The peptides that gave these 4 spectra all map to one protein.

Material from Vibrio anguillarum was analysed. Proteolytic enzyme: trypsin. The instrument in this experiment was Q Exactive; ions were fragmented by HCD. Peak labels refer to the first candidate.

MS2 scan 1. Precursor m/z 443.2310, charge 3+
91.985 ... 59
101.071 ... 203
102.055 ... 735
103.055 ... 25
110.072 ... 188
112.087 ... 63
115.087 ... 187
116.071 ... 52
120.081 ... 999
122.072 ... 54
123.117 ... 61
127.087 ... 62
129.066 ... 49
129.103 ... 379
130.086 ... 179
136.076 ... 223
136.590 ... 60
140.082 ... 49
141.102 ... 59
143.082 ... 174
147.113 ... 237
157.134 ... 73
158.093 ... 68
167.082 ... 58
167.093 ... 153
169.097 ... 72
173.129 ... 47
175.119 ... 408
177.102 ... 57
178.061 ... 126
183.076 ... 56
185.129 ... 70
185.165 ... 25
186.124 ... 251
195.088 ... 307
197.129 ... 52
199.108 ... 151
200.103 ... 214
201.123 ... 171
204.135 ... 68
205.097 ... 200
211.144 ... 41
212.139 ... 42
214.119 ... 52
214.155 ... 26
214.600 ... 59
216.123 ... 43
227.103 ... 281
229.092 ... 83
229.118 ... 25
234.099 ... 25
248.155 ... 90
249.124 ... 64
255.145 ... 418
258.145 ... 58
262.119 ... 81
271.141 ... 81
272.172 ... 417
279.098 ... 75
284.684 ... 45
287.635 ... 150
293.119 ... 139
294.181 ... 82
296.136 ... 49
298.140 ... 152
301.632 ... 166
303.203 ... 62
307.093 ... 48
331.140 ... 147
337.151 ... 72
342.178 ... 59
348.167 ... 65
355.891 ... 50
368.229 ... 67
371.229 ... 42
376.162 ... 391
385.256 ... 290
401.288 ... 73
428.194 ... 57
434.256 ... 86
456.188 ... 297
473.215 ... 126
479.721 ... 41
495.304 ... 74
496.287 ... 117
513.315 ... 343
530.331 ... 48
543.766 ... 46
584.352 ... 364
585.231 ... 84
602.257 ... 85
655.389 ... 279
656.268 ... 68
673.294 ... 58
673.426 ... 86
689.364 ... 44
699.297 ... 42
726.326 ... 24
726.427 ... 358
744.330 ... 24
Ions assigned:
mz,ion
175.119,y1+
272.172,y2+
136.590,y2++
385.256,y3+
513.315,y4+
584.352,y5+
655.389,y6+
726.427,y7+
205.097,b2+
262.119,b3+
376.162,b4+
473.215,b5+
602.257,b6+
673.294,b7+
744.330,b8+
158.093,y1-NH3+
255.145,y2-NH3+
368.229,y3-NH3+
495.304,y4-H2O+
496.287,y4-NH3+
456.188,b5-NH3+
585.231,b6-NH3+
656.268,b7-NH3+
726.326,b8-H2O+
177.102,a2+
348.167,a4+
115.087,int(AA-CO)
143.082,int(AA)
199.108,int(PE-CO)
200.103,int(AQ)
211.144,int(LP)
214.119,int(AAA)
227.103,int(PE)
229.092,int(GGN)
271.141,int(AAQ)
298.140,int(PEA)
342.178,int(AAAQ)
101.071,imm. Q
102.055,imm. E
112.087,imm. R-NH3
120.081,imm. F
Putative peptide: FGGNPEAAAQLPR
Conf.: 99%

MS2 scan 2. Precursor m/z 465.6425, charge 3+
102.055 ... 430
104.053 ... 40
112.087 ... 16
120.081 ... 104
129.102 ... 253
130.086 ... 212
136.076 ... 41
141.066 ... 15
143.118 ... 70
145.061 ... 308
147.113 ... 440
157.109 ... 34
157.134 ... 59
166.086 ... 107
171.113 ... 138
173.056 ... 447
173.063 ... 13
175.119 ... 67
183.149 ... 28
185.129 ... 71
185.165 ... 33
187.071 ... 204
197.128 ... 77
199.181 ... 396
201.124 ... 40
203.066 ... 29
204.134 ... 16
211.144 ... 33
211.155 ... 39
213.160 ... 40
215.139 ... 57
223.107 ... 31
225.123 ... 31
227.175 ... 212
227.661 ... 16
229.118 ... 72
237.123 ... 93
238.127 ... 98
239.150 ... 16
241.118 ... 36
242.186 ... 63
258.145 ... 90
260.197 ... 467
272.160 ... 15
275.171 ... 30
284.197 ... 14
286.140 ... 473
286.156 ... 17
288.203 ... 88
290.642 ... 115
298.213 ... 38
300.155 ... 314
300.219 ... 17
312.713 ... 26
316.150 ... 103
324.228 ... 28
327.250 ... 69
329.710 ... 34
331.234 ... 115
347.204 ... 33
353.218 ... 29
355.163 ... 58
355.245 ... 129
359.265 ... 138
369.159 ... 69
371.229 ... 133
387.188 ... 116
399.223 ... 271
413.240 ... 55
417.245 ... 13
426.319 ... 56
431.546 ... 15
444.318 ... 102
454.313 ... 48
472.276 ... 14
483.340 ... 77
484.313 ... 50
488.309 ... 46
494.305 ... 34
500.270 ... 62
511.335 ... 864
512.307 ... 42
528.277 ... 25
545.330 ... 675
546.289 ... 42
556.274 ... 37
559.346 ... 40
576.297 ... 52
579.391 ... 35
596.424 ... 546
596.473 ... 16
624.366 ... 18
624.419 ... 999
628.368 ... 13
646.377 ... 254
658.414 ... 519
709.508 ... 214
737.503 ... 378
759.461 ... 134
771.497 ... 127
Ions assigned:
mz,ion
147.113,y1+
260.197,y2+
359.265,y3+
488.309,y4+
545.330,y5+
658.414,y6+
329.710,y6++
771.497,y7+
355.245,b3+
454.313,b4+
227.661,b4++
511.335,b5+
624.419,b6+
312.713,b6++
737.503,b7+
129.102,y1-H2O+
130.086,y1-NH3+
242.186,y2-H2O+
239.150,b2-NH3+
120.081,b2-NH3++
494.305,b5-NH3+
327.250,a3+
426.319,a4+
483.340,a5+
596.424,a6+
709.508,a7+
143.118,int(GL-CO)
171.113,int(GL)
185.165,int(VI-CO)
187.071,int(GE)
199.181,int(LL-CO)
201.124,int(EV-CO)
213.160,int(VI)
227.175,int(LL)
229.118,int(EV)
284.197,int(GLL)
286.140,int(GEV)
298.213,int(VVV)
300.155,int(LGE)
399.223,int(LGEV)
413.240,int(LLGE)
102.055,imm. E
112.087,imm. R-NH3
Putative peptide: RVVVGLLLGEVIK
Conf.: 99%

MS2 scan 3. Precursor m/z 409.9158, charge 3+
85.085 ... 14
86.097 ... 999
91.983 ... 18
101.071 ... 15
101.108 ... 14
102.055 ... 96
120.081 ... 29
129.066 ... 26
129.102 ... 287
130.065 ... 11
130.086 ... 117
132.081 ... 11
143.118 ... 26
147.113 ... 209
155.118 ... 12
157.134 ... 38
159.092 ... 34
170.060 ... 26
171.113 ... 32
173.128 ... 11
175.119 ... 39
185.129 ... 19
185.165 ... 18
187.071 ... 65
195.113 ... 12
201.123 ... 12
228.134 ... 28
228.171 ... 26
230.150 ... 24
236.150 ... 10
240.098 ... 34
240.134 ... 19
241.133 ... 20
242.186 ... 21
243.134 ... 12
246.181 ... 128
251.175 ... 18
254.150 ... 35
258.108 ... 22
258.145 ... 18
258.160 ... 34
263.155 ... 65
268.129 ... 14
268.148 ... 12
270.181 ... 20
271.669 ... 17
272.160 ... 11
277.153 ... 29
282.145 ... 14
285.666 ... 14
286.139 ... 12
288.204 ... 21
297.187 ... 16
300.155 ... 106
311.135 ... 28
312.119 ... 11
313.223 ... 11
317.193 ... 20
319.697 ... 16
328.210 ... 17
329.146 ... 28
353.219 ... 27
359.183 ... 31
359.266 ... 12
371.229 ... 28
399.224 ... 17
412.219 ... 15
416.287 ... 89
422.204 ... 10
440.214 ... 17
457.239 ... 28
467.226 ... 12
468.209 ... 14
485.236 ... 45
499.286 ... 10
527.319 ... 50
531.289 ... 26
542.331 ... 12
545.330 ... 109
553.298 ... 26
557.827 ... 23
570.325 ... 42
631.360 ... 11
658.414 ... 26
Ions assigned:
mz,ion
147.113,y1+
246.181,y2+
359.266,y3+
416.287,y4+
545.330,y5+
658.414,y6+
557.827,y10++
242.186,b2+
371.229,b3+
499.286,b4+
570.325,b5+
285.666,b5++
129.102,y1-H2O+
130.086,y1-NH3+
228.171,y2-H2O+
527.319,y5-H2O+
353.219,b3-H2O+
553.298,b5-NH3+
277.153,b5-NH3++
542.331,a5+
143.118,int(GL-CO)
157.134,int(AI-CO)
171.113,int(GL)
185.129,int(AI)
187.071,int(EG)
230.150,int(KE-CO)
240.098,int(EQ-H2O)
240.134,int(KE-H2O)
243.134,int(IE)
258.108,int(EQ)
258.145,int(KE)
270.181,int(GLV)
282.145,int(IEG-H2O)
300.155,int(IEG)
311.135,int(EQA-H2O)
329.146,int(EQA)
399.224,int(EGLV)
457.239,int(KEQA)
86.097,imm. L/I
101.071,imm. Q
101.108,imm. K
102.055,imm. E
Putative peptide: IKEQAIEGLVK
Conf.: 99%

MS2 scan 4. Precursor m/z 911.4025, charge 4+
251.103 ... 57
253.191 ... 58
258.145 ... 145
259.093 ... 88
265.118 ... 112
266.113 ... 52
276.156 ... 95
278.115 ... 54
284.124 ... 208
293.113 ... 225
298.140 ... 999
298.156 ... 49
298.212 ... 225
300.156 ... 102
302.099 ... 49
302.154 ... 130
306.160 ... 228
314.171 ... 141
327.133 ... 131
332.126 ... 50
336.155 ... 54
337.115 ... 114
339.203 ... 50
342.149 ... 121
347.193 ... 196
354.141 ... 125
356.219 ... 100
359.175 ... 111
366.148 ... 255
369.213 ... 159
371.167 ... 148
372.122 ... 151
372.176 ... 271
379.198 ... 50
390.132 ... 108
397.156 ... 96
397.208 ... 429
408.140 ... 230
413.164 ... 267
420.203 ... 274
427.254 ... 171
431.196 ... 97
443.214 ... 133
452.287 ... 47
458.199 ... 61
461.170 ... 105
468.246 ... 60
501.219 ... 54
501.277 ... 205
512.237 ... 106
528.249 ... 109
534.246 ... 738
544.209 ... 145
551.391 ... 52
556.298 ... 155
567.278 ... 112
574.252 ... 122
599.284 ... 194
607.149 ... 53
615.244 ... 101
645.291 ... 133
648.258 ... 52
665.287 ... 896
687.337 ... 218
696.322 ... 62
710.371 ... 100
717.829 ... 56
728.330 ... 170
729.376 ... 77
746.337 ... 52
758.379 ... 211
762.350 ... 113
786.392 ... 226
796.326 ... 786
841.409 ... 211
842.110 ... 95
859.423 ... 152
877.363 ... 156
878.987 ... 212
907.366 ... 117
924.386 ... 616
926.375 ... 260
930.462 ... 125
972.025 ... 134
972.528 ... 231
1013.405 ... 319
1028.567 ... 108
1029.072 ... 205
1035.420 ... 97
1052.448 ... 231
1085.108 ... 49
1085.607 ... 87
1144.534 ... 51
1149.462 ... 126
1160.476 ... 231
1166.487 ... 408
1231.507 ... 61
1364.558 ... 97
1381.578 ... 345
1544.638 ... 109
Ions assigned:
mz,ion
306.160,y2+
420.203,y3+
534.246,y4+
665.287,y5+
796.326,y6+
924.386,y7+
1052.448,y8+
1166.487,y9+
1381.578,y11+
1544.638,y12+
298.212,b3+
427.254,b4+
556.298,b5+
687.337,b6+
758.379,b7+
859.423,b8+
930.462,b9+
648.258,y5-NH3+
907.366,y7-NH3+
1035.420,y8-NH3+
1149.462,y9-NH3+
1364.558,y11-NH3+
841.409,b8-H2O+
284.124,int(DPA)
298.140,int(PAE)
300.156,int(AEV)
302.154,int(VMA)
332.126,int(EMA)
336.155,int(TAY)
356.219,int(LIE)
366.148,int(MAY)
371.167,int(QNQ)
372.122,int(EEM-H2O)
372.176,int(IEE)
390.132,int(EEM)
397.208,int(PAEV)
408.140,int(YED)
413.164,int(EDPA)
431.196,int(AEVM)
458.199,int(SQNQ)
461.170,int(EEMA)
528.249,int(PAEVM)
599.284,int(PAEVMA)
Putative peptide: ALIEEMATAYEDPAEVMAYYSQNQQMMNNMR
Conf.: 99%
Apparently also in the isolation window: LVKPLPADKFNTVFGEWILIEAFSDDEGYAEK, charge 4, m/z 911.22; its peaks: y2+ 276.156, y3+ 347.193, b5+ 551.391, y5+ 567.278, y6+ 696.322, y8+ 926.375, y9+ 1013.405, y10+ 1160.476, y11+ 1231.507

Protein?
Trigger factor (tig, A0A191W2Z4).

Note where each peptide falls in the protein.
IKEQAIEGLVK (286-296), FGGNPEAAAQLPR (322-334), RVVVGLLLGEVIK (344-356), ALIEEMATAYEDPAEVMAYYSQNQQMMNNMR (369-399).

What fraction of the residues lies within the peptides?
The protein has 433 residues and they cover 68 of them (16%).